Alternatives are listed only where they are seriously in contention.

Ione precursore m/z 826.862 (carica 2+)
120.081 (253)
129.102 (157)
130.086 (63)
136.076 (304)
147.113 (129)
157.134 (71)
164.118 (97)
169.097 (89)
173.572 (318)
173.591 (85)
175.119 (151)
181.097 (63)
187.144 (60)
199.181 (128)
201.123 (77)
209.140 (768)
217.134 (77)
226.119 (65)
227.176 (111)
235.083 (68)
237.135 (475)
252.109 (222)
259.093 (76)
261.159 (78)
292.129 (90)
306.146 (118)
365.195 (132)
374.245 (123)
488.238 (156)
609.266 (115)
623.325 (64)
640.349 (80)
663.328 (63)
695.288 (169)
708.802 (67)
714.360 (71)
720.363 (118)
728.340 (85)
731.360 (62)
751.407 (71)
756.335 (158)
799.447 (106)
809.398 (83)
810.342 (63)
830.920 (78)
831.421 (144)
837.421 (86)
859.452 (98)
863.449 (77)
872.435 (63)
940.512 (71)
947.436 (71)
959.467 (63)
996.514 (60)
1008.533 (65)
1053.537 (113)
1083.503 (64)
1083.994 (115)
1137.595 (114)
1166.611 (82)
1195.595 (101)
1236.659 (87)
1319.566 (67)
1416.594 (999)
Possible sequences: {"HVPGASFFDIEEC(+45.99)R": "60%"}
Peak annotations: 120.08 -> imm(F), 175.12 -> y1, 209.14 -> a2, 226.12 -> int(PGA), 237.14 -> b2, 306.15 -> int(ASF), 695.29 -> y5, 708.80 -> y12^2, 1416.59 -> y12

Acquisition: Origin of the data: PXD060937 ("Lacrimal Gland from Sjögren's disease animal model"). The sample was obtained from Mus musculus. Conditions of this sample: material: lacrimal gland; strain: NOR/LtJ (NOD-derived); health: Sjögren's disease model (dry eye); time: 38 weeks of age; extract: urea lysate, S-Trap tryptic digest. The protease used was trypsin. Instrument: Orbitrap Fusion ETD; fragmentation: HCD.